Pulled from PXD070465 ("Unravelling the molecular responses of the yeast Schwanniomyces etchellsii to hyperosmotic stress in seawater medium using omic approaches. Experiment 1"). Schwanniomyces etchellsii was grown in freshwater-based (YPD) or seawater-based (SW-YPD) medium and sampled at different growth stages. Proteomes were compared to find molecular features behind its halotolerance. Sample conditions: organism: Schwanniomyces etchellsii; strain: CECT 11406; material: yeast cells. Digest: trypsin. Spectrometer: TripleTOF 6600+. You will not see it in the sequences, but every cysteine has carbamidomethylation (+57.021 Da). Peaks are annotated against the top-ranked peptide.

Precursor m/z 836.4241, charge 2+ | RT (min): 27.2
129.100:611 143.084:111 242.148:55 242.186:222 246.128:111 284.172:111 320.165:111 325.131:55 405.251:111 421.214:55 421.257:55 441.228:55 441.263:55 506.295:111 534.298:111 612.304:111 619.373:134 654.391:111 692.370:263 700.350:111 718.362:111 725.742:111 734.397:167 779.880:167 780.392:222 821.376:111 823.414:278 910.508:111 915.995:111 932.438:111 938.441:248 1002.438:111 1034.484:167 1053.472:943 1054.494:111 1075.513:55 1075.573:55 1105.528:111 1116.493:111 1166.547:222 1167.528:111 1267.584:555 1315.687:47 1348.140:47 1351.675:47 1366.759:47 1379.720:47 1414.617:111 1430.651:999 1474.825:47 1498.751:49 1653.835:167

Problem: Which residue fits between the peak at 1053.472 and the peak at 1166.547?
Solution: The peaks are 113.075 apart, matching leucine or isoleucine (L/I) with residue mass 113.084.

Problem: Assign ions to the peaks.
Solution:
421.26 → y3 +VFR
692.37 → y6 +GVD
823.41 → y7 +M
938.44 → y8 +D
1053.47 → y9 +D
1166.55 → y10 +I
1267.58 → y11 +T
1430.65 → y12 +Y
779.88 → y13(2+) +K
242.19 → b2 +LK
405.25 → b3 +Y
506.30 → b4 +T
619.37 → b5 +I
734.40 → b6 +D

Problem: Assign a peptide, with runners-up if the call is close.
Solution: LKYTIDDMGVDVFR
Match probability: 99%
Could also be: none

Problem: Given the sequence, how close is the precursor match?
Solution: Expected m/z 836.4242; deviation -0.1 ppm.

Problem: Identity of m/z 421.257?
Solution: The ion y3 gives the peak at m/z 421.257; it corresponds to the last 3 residues (VFR), charge 1+.